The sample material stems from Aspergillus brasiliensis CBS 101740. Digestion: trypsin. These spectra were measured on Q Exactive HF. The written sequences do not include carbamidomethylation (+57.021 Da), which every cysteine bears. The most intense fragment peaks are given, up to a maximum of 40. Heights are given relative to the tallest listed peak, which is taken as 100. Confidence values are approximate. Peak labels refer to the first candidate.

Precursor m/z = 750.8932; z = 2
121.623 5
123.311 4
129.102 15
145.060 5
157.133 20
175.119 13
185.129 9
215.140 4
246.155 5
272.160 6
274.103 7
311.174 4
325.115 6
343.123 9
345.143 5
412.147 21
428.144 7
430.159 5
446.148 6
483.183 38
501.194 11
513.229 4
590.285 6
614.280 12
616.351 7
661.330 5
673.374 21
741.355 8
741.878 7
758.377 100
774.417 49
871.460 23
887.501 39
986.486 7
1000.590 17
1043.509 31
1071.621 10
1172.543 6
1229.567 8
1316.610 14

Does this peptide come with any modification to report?
Yes. To be listed: cyclisation to pyroglutamate on the N-terminus.

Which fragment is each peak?
ion	m/z
y1 +R	175.12
y6	616.35
y7 +G	673.37
y8 +T	774.42
y9 +L	887.50
y10 +L	1000.59
y11 +A	1071.62
b4	343.12
b5 +S	430.16
b6 +A	501.19
b7 +L	614.28
b4-H2O	325.12
b5-H2O	412.15
b6-H2O	483.18
p-H2O 2+	741.88
int SG	145.06
int AL-CO	157.13
int AL	185.13
int LT	215.14
int SAL	272.16

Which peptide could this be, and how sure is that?
  [-17.0265]-QSSGSALLTGNAGAKR (0.99)

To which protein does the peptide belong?
Nephrocystin 3-like N-terminal domain-containing protein (ASPBRDRAFT_162737, A0A1L9U5M6), residues 1980 to 1995.